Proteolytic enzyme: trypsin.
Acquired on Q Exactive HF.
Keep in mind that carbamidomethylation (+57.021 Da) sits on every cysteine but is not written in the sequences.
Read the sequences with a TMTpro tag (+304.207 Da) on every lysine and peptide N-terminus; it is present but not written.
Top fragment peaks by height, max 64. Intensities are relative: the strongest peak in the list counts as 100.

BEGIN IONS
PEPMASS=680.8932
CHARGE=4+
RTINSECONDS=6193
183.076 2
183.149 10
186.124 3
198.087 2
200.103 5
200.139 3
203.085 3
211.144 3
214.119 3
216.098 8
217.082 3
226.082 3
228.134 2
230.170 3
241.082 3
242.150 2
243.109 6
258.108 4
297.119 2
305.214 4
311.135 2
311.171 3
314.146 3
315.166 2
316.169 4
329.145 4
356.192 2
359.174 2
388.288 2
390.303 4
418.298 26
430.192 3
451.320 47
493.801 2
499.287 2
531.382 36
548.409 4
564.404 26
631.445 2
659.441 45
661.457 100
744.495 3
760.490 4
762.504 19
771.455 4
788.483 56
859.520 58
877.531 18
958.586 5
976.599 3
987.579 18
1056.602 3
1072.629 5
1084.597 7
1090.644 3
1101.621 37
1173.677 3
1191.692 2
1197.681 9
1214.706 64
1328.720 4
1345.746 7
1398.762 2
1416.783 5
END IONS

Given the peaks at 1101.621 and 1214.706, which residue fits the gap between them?
The gap equals 113.085 and corresponds to leucine or isoleucine (L/I), which has a residue mass of 113.084.

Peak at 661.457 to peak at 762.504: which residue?
Between the peaks lies a gap of 101.047, matching threonine (T), for which the residue mass is 101.048.

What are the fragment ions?
451.320 → y1 +K
564.404 → y2 +L
661.457 → y3 +P
762.504 → y4 +T
877.531 → y5 +D
976.599 → y6 +V
1090.644 → y7 +N
1191.692 → y8 +T
418.298 → b1 +I
531.382 → b2 +L
659.441 → b3 +Q
788.483 → b4 +E
859.520 → b5 +A
987.579 → b6 +Q
1101.621 → b7 +N
1214.706 → b8 +L
1345.746 → b9 +M
1416.783 → b10 +A
744.495 → y4-H2O
958.586 → y6-H2O
1072.629 → y7-H2O
1173.677 → y8-H2O
771.455 → b4-NH3
1084.597 → b7-NH3
1197.681 → b8-NH3
1328.720 → b9-NH3
1398.762 → b10-H2O
390.303 → a1
631.445 → a3
760.490 → a4
183.149 → internal PL-CO
186.124 → internal NV-CO
198.087 → internal TN-H2O
200.103 → internal AQ
200.139 → internal NL-CO
203.085 → internal MA
211.144 → internal PL
214.119 → internal NV
216.098 → internal TN
217.082 → internal DT
228.134 → internal NL
242.150 → internal LQ
243.109 → internal QN
258.108 → internal QE
311.135 → internal QEA-H2O
314.146 → internal AQN
315.166 → internal TNV
316.169 → internal LMA
329.145 → internal QEA
356.192 → internal QNL
359.174 → internal NLM
430.192 → internal TNVD
305.214 → tag ion

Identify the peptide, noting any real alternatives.
1. ILQEAQNLMALTNVDTPLK: 99%

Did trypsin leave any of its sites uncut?
None were missed.

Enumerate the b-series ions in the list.
b1, b2, b3, b4, b5, b6, b7, b8, b9 and b10.